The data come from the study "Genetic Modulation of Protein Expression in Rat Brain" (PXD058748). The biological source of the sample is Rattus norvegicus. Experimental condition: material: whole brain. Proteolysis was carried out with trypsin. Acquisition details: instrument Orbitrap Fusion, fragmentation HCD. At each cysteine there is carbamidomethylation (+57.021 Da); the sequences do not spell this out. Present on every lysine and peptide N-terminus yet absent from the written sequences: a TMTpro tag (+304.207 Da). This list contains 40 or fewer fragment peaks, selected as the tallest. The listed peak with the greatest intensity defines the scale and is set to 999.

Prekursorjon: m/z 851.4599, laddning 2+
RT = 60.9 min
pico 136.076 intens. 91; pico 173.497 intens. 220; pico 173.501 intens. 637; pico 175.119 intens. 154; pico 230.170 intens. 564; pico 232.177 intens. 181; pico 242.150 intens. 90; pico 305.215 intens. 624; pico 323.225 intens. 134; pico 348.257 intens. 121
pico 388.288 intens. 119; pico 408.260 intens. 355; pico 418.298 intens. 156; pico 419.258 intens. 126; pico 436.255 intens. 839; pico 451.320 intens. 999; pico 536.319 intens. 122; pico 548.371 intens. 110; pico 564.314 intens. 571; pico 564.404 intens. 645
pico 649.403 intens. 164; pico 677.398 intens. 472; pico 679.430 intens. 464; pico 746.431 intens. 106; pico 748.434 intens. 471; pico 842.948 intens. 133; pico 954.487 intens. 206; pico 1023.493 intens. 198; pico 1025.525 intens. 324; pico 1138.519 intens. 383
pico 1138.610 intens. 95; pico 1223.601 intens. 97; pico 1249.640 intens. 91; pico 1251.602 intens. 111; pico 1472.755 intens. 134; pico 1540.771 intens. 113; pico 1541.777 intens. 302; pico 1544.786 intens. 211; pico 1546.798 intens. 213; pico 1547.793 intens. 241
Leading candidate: MQLACDDLK
How sure: 99%
Calculated mass: 1700.9087 Da
Mass error: -2.0 ppm
Intensity explained: 65%
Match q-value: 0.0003
Protein: Tetratricopeptide repeat protein 39C (Ttc39c, Q0VGK2)
Location: 22-30
Protein's organism: Rattus norvegicus
Observed mass: 1700.905 Da
Stretches of unproven order: C5-D6
Annotation:
- y1, 451.320
- y2, 564.404
- y3, 679.430
- y5, 954.487
- y6, 1025.525
- y7, 1138.610
- b1, 436.255
- b2, 564.314
- b3, 677.398
- b4, 748.434
- b6, 1023.493
- b7, 1138.519
- b8, 1251.602
- y8-NH3, 1249.640
- a1, 408.260
- a2, 536.319
- a3, 649.403
- a8, 1223.601
- prec-NH3 2+, 842.948
- internal-QL, 242.150
- whole tag, 305.215